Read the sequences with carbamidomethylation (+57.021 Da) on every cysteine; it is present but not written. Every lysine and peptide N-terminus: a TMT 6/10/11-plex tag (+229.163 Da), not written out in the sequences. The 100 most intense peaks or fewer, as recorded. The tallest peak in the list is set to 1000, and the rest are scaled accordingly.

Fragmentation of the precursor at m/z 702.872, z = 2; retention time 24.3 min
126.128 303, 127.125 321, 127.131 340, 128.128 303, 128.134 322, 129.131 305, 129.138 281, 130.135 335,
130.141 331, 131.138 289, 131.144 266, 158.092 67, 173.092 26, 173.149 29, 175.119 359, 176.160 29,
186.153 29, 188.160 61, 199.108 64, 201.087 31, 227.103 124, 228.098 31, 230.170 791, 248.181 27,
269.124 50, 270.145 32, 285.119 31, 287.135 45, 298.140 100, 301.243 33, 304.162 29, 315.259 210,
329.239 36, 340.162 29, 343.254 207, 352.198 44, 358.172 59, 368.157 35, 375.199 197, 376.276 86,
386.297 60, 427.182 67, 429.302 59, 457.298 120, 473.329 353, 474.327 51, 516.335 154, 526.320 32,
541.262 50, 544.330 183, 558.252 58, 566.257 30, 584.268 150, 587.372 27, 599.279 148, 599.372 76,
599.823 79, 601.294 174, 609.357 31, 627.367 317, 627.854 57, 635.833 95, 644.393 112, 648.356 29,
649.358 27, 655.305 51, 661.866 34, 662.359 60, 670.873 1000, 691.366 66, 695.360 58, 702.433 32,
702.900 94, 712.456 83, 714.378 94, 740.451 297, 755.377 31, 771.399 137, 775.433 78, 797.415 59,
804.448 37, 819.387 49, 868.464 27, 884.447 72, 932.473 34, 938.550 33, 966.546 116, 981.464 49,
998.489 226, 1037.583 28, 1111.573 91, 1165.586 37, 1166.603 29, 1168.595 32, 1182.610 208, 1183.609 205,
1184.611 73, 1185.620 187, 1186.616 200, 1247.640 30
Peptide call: LNSM(+15.99)LPEAER (99%)
Modifications: oxidation on M4; Theoretical neutral mass: 1403.7282 Da; Matched intensity: 68%; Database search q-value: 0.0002; Species: Rattus norvegicus; Residues the ladder does not order: P6-E7
What each peak is:
126.128	tag reporter
127.125	tag reporter
127.131	tag reporter
128.128	tag reporter
128.134	tag reporter
129.131	tag reporter
129.138	tag reporter
130.135	tag reporter
130.141	tag reporter
131.138	tag reporter
131.144	tag reporter
158.092	y1-NH3
175.119	y1
230.170	whole tag
287.135	y2-NH3
298.140	PEA internal
304.162	y2
315.259	a1
343.254	b1
358.172	y3-NH3
375.199	y3
427.182	PEAE internal
429.302	a2
457.298	b2
516.335	a3
526.320	b3-H2O
544.330	b3
584.268	y5-NH3
601.294	y5
627.367	b4-CH4SO
670.873	parent-CH4SO++
691.366	b4
714.378	y6
740.451	b5-CH4SO
797.415	y7-CH4SO
804.448	b5
884.447	y8-CH4SO
966.546	b7-CH4SO
998.489	y9-CH4SO
1037.583	b8-CH4SO

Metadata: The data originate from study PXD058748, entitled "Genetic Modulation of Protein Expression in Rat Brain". Biological source: Rattus norvegicus. Conditions of this sample: material: whole brain. The digesting enzyme was trypsin. Acquisition: HCD on Orbitrap Fusion.